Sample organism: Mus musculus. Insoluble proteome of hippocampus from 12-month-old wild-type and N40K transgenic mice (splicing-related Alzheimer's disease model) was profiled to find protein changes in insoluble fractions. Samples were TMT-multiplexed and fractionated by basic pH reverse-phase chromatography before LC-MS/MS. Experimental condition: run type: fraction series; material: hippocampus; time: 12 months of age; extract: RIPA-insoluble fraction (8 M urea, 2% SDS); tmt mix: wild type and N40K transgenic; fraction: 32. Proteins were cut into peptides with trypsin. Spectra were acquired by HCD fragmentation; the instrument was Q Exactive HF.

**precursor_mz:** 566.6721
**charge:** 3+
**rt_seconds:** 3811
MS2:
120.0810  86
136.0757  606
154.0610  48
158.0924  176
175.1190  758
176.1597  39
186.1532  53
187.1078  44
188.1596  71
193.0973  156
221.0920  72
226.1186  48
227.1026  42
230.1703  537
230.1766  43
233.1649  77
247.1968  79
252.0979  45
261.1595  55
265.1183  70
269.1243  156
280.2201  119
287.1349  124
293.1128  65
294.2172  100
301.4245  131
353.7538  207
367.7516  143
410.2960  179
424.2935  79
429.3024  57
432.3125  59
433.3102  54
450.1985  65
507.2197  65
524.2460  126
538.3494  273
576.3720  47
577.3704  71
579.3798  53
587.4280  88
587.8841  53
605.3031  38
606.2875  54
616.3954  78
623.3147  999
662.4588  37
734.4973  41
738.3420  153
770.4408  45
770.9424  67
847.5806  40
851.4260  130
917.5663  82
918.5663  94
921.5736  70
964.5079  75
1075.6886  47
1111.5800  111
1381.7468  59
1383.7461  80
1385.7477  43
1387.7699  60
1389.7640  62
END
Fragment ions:
175.12  y1
524.25  y4
623.31  y5
738.34  y6
851.43  y7
964.51  y8
1111.58  y9
587.43  b1
294.22  b1++
734.50  b2
367.75  b2++
847.58  b3
424.29  b3++
1075.69  b5
538.35  b5++
587.88  b6++
616.40  b7++
158.09  y1-NH3
287.13  y2-NH3
450.20  y3-NH3
507.22  y4-NH3
605.30  y5-H2O
606.29  y5-NH3
193.10  int(GY-CO)
221.09  int(GY)
233.16  int(FI-CO)
261.16  int(FI)
265.12  int(YE-CO)
293.11  int(YE)
120.08  Imm-F
136.08  Imm-Y
230.17  tag ion
Proposed sequence: [+229.1629]-K[+229.1629]FIIDVGYER
Reliability: almost certain
Competing matches: none
PTMs: a TMT 6/10/11-plex tag on the N-terminus and a TMT 6/10/11-plex tag on K1
Bond coverage: 8 of 9
From protein: Actin-related protein 3B (Actr3b, Q641P0)
Taxon: Mus musculus
Order not shown by the fragments: Y8-E9